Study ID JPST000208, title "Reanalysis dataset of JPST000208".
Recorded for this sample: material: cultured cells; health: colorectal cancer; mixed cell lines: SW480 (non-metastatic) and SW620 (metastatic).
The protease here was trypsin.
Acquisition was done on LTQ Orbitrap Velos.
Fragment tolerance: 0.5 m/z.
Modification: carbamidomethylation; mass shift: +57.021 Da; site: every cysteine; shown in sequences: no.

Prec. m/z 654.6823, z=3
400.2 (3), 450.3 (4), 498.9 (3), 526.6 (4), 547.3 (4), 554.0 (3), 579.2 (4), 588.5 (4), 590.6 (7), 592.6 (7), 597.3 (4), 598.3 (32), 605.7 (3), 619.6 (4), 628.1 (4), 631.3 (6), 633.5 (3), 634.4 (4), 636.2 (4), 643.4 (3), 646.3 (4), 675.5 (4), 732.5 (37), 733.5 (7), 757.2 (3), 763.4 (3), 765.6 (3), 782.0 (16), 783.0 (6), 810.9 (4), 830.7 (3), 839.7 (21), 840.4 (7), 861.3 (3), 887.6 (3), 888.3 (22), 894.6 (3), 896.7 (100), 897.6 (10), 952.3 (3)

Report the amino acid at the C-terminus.
R, arginine.

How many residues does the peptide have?
17 residues long.

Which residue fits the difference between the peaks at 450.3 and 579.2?
A residue mass of 129.0, that of glutamate (E), matches the observed gap of 128.9.

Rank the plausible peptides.
AVNDVNGLKQCLAEFKR
Certainty: 99%

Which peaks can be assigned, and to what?
896.7: y15 2+; 732.5: y12 2+; 598.3: y15 3+; 888.3: y15-NH3 2+; 839.7: y14 2+; 782.0: y13 2+; 579.2: y4; 675.5: y11 2+; 450.3: y3; 400.2: b4; 763.4: y6

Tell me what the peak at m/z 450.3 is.
The identity of the m/z 450.3 peak is y3: the last 3 residues (FKR), charge 1+.

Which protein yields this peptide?
Probable rRNA-processing protein EBP2 (EBNA1BP2, Q99848), residues 46 to 62.